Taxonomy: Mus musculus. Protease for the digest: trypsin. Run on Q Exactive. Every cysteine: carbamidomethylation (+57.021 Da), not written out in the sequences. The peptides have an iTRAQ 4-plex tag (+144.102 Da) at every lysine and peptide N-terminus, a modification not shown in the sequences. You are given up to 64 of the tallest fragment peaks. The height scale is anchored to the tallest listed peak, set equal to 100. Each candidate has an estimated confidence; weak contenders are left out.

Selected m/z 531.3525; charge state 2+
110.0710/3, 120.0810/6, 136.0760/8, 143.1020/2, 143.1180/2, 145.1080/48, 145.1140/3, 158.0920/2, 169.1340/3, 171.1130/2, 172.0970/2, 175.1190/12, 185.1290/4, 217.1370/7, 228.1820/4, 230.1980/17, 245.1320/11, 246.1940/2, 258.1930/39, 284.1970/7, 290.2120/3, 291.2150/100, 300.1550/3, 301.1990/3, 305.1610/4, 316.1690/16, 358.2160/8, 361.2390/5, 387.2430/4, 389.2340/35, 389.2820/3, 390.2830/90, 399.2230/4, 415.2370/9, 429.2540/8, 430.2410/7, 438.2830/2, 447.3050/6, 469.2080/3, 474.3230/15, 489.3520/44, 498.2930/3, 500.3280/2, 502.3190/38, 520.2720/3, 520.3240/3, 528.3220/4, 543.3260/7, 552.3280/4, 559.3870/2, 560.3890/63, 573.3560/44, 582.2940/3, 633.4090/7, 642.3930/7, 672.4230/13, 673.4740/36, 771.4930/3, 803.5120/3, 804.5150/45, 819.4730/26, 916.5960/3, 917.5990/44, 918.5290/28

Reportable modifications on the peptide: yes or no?
The answer is no.

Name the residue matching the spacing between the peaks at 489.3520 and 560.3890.
The spacing of 71.0370 matches alanine (A), whose residue mass is 71.0371.

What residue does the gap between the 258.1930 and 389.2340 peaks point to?
The gap equals 131.0410 and corresponds to methionine (M), which has a residue mass of 131.0405.

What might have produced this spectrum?
1) LMLAVVK, probability 0.99

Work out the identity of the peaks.
y_1 = 291.2150; y_2 = 390.2830; y_4 = 560.3890; tag ion = 145.1080; y_6 = 804.5150; y_3 = 489.3520; b_4 = 573.3560; b_1 = 258.1930; b_3 = 502.3190; y_5 = 673.4740; b_2 = 389.2340; a_1 = 230.1980; int MLA = 316.1690; a_3 = 474.3230; b_5 = 672.4230; int ML = 245.1320; int MLAV = 415.2370; int ML-CO = 217.1370; int LAV = 284.1970; a_2 = 361.2390; int LA = 185.1290; b_6 = 771.4930; int AV-CO = 143.1180; int AV = 171.1130

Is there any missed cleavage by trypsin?
No, none.